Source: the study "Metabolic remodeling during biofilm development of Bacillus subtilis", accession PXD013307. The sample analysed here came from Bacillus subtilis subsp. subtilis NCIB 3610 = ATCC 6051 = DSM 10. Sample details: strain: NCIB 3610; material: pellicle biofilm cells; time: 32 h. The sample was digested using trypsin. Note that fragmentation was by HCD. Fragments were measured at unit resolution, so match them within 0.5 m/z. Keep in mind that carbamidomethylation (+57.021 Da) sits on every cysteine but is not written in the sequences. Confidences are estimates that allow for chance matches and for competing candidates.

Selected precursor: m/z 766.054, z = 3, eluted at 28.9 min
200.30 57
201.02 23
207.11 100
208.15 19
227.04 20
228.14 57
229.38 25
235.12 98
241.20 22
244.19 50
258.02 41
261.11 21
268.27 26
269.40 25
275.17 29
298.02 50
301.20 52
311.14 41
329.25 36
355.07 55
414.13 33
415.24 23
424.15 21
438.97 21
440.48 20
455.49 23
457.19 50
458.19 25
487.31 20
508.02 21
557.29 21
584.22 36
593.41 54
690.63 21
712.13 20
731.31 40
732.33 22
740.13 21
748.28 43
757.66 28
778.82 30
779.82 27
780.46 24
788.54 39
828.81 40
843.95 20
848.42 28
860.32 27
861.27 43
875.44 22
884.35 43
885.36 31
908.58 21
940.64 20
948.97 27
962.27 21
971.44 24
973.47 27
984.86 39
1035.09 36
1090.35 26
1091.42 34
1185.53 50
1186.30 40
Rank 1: NITAQIVKQDPDNKEYYEK - confident, 99%
Chemical formula: C101H158N26O35; Calculated mass: 2295.1383 Da; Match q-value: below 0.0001
Assigned peaks: 228.14 b2; 200.30 a2; 593.41 y9++; 301.20 a3; 1185.53 y9; 311.14 b3-H2O; 731.31 y5; 828.81 y13++; 984.86 y16++; 1035.09 y17++; 329.25 b3; 1091.42 y18++; 778.82 y12++; 848.42 b15++; 973.47 y7; 948.97 y15++; 732.33 y5 isotope; 690.63 y17+++; 487.31 y7++